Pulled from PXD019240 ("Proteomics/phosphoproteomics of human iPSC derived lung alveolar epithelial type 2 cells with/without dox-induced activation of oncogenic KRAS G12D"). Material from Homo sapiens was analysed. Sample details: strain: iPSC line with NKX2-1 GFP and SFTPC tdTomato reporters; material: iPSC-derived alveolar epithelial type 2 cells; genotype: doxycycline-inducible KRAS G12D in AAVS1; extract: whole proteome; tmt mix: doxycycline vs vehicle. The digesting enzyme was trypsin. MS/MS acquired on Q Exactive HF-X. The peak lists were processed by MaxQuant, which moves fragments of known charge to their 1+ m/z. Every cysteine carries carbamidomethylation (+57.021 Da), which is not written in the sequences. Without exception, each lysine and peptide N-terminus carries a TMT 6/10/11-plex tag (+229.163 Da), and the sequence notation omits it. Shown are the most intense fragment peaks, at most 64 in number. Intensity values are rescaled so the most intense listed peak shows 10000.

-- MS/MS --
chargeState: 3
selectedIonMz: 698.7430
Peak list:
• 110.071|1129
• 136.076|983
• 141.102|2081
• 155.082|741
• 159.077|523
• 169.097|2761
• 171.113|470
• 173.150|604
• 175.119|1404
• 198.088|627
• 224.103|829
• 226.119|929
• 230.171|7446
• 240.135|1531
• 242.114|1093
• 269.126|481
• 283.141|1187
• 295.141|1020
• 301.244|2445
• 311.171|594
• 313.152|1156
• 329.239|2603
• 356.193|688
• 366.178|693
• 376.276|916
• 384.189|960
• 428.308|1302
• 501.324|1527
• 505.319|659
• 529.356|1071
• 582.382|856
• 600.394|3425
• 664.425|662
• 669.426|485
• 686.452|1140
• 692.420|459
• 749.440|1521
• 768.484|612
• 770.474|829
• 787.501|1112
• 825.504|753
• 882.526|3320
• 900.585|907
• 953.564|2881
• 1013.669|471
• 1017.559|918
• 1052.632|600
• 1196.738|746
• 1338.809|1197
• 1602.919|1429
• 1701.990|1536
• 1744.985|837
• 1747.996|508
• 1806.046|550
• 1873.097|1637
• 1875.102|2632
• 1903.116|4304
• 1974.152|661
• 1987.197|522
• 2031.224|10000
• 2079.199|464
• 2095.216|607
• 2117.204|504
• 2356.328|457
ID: VVTYGM(ox)ANLLTGPKR (confidence 0.99)
Modifications: oxidation on M6 | Chemical formula: C88[13C]8H162N22[15N]2O25S | Precursor mass error: -0.1 ppm | Bond coverage: 10 of 14 | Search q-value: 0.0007 | Protein: Synaptic vesicle membrane protein VAT-1 homolog (VAT1, Q99536) | Position in protein: 282-296 | Organism: Homo sapiens
Fragment matches:
* 175.119 = y1
* 686.452 = y4
* 787.501 = y5
* 900.585 = y6
* 1013.669 = y7
* 329.239 = b1
* 428.308 = b2
* 529.356 = b3
* 692.420 = b4
* 749.440 = b5
* 669.426 = y4-NH3
* 770.474 = y5-NH3
* 1338.809 = y11-CH4SO
* 1602.919 = y13-CH4SO
* 1701.990 = y14-CH4SO
* 1017.559 = b8-CH4SO
* 301.244 = a1
* 664.425 = a4
* 136.076 = imm Y
* 230.171 = whole tag